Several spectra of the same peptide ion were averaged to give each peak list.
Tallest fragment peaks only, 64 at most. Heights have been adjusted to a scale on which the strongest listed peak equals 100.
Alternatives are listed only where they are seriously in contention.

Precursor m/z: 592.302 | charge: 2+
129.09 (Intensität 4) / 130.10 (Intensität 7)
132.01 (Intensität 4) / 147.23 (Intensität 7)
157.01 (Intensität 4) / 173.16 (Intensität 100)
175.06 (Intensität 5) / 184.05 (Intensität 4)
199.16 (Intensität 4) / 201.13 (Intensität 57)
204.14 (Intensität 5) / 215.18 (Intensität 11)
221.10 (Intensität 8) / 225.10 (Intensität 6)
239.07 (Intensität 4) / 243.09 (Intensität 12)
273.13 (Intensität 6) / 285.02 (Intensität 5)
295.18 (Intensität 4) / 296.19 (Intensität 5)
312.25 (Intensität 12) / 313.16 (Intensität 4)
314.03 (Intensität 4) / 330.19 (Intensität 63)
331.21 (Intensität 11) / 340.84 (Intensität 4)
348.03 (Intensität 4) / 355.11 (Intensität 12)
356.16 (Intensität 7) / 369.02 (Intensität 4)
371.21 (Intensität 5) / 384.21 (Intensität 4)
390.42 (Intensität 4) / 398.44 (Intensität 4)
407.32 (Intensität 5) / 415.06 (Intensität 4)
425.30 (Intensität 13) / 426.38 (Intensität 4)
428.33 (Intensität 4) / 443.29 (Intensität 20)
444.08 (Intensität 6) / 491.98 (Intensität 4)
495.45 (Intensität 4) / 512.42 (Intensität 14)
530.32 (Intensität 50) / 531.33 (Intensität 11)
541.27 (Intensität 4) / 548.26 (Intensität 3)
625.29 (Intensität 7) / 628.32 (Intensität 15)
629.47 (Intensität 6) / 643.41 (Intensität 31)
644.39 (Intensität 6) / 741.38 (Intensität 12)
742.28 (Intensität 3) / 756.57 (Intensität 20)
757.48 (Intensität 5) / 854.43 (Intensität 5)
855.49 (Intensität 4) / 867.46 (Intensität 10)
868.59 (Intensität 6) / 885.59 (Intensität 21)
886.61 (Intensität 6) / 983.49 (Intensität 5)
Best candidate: SLELLS(ph)LGSGK
Chance of being right: 0.90
Lower-ranked matches: SLELLSLGS(ph)GK 0.10
PTMs: phosphorylation on S6 | Chemical formula: C48H87N12O20P | Calculated mass: 1182.5897 Da | Matched intensity: 71%
Annotation, taking the likeliest candidate: 129.09 (y1-H2O), 130.10 (y1-NH3), 147.23 (y1), 173.16 (a2), 201.13 (b2), 204.14 (y2), 273.13 (y3-H2O), 312.25 (b3-H2O), 330.19 (b3), 371.21 (y7^2+), 425.30 (b4-H2O), 426.38 (b4-H2O M+1), 443.29 (b4), 530.32 (y6-H3PO4), 531.33 (y6-H3PO4 M+1), 625.29 (b6-H3PO4), 628.32 (y6), 629.47 (y6 M+1), 643.41 (y7-H3PO4), 644.39 (y7-H3PO4 M+1), 741.38 (y7), 742.28 (y7 M+1), 756.57 (y8-H3PO4), 757.48 (y8-H3PO4 M+1), 854.43 (y8), 885.59 (y9-H3PO4), 886.61 (y9-H3PO4 M+1), 983.49 (y9)

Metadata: Sample species: Zea mays. Which fragmentation method? HCD. The fragment scans are low resolution (about ±0.5 m/z).